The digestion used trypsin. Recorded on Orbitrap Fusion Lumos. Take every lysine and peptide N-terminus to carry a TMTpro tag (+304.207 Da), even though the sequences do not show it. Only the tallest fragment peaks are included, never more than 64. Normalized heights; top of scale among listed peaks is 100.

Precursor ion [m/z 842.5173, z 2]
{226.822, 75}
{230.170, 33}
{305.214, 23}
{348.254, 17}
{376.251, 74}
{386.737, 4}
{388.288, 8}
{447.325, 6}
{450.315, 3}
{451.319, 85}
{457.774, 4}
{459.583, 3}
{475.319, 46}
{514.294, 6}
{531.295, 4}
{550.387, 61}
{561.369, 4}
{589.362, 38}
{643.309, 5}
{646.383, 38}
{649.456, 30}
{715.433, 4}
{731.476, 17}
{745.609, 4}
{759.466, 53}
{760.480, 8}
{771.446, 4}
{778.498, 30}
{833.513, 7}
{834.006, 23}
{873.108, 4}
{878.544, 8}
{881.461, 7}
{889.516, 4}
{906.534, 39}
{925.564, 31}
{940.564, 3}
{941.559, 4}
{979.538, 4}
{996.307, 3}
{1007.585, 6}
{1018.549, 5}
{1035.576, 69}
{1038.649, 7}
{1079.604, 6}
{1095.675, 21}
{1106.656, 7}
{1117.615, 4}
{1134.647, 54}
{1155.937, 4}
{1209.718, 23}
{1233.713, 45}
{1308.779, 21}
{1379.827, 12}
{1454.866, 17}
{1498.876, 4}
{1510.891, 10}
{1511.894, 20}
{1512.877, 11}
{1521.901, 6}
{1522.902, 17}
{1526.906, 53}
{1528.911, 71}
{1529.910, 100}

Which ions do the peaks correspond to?
451.319 [y1] | 550.387 [y2] | 649.456 [y3] | 778.498 [y4] | 925.564 [y5] | 1038.649 [y6] | 1095.675 [y7] | 1209.718 [y8] | 1308.779 [y9] | 376.251 [b1] | 475.319 [b2] | 589.362 [b3] | 646.383 [b4] | 759.466 [b5] | 906.534 [b6] | 1035.576 [b7] | 1134.647 [b8] | 1233.713 [b9] | 760.480 [y4-H2O] | 889.516 [b6-NH3] | 1018.549 [b7-NH3] | 1117.615 [b8-NH3] | 348.254 [a1] | 447.325 [a2] | 561.369 [a3] | 731.476 [a5] | 878.544 [a6] | 1007.585 [a7] | 1106.656 [a8] | 833.513 [p-H2O^2] | 834.006 [p-NH3^2] | 305.214 [whole tag]

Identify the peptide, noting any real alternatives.
AVNGLFEVVK
Estimated probability: 99%
Runners-up: nothing close

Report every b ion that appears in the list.
b1, b2, b3, b4, b5, b6, b7, b8 and b9.